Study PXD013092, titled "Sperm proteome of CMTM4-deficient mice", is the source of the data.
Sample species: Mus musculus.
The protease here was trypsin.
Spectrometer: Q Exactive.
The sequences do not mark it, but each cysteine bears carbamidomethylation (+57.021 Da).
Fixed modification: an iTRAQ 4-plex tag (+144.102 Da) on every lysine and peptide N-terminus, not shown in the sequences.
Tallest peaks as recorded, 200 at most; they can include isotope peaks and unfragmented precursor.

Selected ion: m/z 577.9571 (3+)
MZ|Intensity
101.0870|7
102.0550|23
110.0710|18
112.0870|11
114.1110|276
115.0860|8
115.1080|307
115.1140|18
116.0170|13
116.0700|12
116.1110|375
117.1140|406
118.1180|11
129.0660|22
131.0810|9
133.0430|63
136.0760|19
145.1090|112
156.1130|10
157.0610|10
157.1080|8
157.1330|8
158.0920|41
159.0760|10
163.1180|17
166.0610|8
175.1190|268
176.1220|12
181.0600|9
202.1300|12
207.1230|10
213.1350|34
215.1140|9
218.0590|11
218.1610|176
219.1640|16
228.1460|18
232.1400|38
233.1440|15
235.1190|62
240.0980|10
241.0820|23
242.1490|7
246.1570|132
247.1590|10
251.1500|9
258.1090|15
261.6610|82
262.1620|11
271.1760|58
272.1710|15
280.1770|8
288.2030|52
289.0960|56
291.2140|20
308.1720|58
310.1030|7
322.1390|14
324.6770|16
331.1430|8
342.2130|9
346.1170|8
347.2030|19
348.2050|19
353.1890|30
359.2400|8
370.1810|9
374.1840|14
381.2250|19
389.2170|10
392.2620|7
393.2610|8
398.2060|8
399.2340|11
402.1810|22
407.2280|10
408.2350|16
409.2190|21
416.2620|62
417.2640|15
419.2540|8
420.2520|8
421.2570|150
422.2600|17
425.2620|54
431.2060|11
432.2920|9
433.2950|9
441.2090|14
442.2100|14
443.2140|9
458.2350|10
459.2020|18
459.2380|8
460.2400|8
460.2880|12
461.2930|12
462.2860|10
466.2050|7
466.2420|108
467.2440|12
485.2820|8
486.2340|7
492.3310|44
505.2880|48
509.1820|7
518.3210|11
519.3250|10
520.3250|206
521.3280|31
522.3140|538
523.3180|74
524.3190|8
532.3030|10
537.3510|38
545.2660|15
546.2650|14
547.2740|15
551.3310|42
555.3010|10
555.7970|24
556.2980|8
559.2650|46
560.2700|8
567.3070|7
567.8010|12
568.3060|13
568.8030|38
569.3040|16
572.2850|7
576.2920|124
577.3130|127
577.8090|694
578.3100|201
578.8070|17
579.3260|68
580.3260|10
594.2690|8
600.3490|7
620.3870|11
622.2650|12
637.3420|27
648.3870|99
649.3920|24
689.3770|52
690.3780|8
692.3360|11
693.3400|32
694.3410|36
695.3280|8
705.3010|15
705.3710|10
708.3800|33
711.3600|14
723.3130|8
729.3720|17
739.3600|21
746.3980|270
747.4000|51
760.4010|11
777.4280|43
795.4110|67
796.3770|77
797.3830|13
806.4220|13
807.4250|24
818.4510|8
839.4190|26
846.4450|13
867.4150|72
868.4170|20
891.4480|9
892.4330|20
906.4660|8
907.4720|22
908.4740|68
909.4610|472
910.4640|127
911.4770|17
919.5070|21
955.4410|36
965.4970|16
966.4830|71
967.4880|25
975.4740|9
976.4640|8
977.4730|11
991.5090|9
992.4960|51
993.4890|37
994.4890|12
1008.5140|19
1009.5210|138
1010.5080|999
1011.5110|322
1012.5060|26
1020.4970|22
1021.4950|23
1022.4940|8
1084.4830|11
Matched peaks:
175.1190	y1
288.2030	y2
425.2620	y3
213.1350	y3(2+)
522.3140	y4
261.6610	y4(2+)
637.3420	y5
708.3800	y6
795.4110	y7
398.2060	y7(2+)
955.4410	y8
1084.4830	y9
308.1720	b1
421.2570	b2
520.3250	b3
648.3870	b4
777.4280	b5
157.1080	y1-H2O
158.0920	y1-NH3
271.1760	y2-NH3
408.2350	y3-NH3
505.2880	y4-NH3
760.4010	b5-NH3
280.1770	a1
393.2610	a2
492.3310	a3
620.3870	a4
572.2850	precursor-NH3(3+)
348.2050	int PHL
102.0550	imm E
110.0710	imm H
112.0870	imm R-NH3
133.0430	imm C(cam)
136.0760	imm Y
145.1090	tag ion
114.1110	tag reporter
115.1080	tag reporter
115.1140	tag reporter
116.1110	tag reporter
117.1140	tag reporter
118.1180	tag reporter iso1
176.1220	y1 iso1
262.1620	y4(2+) iso1
422.2600	b2 iso1
521.3280	b3 iso1
523.3180	y4 iso1
524.3190	y4 iso2
649.3920	b4 iso1
Call: YLVQECSADPHLR, probability 99%
Modifications: only the fixed ones; Intensity explained: 38%; Cleavages seen: 12 of 12; Protein match: Espin (Espn, Q9ET47); Precursor neutral mass: 1730.849 Da; Order not shown by the fragments: none